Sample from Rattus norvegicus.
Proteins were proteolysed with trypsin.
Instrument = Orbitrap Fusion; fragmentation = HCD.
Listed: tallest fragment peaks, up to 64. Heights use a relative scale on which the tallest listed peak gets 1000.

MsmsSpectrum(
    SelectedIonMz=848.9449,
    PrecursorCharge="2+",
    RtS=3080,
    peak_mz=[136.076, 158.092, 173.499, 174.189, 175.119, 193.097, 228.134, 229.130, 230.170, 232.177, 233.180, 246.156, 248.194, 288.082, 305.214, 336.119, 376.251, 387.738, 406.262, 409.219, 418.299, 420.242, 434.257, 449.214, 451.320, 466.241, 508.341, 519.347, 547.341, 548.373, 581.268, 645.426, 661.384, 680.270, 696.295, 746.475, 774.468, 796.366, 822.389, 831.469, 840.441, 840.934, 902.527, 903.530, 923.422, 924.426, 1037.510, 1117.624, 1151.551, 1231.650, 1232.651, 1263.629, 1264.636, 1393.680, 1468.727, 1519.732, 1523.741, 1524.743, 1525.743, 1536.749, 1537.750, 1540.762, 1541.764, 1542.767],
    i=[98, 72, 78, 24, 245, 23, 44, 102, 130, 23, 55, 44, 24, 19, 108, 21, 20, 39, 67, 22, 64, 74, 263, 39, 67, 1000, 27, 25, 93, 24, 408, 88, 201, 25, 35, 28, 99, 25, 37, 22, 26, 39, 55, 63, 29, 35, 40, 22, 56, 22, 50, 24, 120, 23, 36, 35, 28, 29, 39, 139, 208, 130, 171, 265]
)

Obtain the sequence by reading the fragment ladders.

Precursor (2+) at m/z 848.9449: neutral mass 1695.875 Da.

Start at 19.018 (water plus a proton) and follow the y series from the C-terminus:
y1 175.119: +156.101 = R
y2 246.156: +71.037 = A
y3 409.219: +163.063 = Y
y4 466.241: +57.022 = G
y5 581.268: +115.027 = D
y6 696.295: +115.027 = D
y8 923.422: +227.127 = a gap, perhaps A + R, or L/I + N, or Q + V
y? 1263.629: +340.207 = unidentified residues
Remaining mass between the last y ion and MH+: 433.25 = E with the terminal +304.21

With a proton (1.007) as the starting point, the b ladder from the N-terminus reads:
b1 434.257: +433.250 = E with the terminal +304.21
b2 547.341: +113.084 = L/I
b3 661.384: +114.043 = N
b4 774.468: +113.084 = L/I
b5 902.527: +128.059 = Q
b? 1231.650: +329.123 = unidentified residues

Between the cleavages of b 902.527 and y 696.295, by the precursor mass: 99.07 = V

The match is (tmtpro)-ELNIQVDDGYAR (calculated mass 1695.875 Da). The ladders do not distinguish L from I.

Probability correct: 99%
Assignments:
466.241	y4
581.268	y5
434.257	b1
175.119	y1
661.384	b3
305.214	intact tag
229.130	y2-NH3
774.468	b4
136.076	imm Y
547.341	b2
158.092	y1-NH3
406.262	a1
903.530	b5 isotope
902.527	b5
228.134	internal-LN
246.156	y2
449.214	y4-NH3
696.295	y6
923.422	y8
746.475	a4
519.347	a2
1263.629	y11
1231.650	b8
409.219	y3
336.119	internal-DGY
288.082	internal-DDG